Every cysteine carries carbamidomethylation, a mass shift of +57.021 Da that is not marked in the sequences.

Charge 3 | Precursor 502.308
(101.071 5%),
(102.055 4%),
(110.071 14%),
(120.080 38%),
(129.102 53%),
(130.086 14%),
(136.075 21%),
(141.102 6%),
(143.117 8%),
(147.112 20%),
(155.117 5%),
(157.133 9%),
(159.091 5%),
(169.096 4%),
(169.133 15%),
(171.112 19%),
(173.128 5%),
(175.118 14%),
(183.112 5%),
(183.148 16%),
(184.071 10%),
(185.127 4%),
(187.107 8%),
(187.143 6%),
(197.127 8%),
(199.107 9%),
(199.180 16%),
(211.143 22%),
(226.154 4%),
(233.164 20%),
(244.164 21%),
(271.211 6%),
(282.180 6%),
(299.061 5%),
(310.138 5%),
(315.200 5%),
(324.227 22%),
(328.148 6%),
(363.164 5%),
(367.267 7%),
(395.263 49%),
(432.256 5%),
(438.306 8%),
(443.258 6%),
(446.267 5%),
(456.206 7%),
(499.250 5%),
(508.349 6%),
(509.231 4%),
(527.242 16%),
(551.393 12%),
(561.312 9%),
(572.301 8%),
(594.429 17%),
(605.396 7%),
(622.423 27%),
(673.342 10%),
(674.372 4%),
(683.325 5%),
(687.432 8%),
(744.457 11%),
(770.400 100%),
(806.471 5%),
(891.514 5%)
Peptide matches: no peptide assigned
Neutral mass: 1503.902 Da

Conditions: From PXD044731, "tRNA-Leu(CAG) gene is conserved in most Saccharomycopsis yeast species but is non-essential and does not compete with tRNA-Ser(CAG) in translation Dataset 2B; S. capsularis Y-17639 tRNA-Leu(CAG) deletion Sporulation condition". Species of origin: Saccharomycopsis capsularis. Recorded for this sample: strain: NRRL Y-17639; genotype: tRNA-Leu(CAG) deletion; material: cells; treatment: sporulation condition; medium: YM agar; time: 24 days at 25 °C. For digestion, trypsin was used. These spectra were measured on Q Exactive. Fragments with a clear isotope pattern were recalculated as singly charged ions.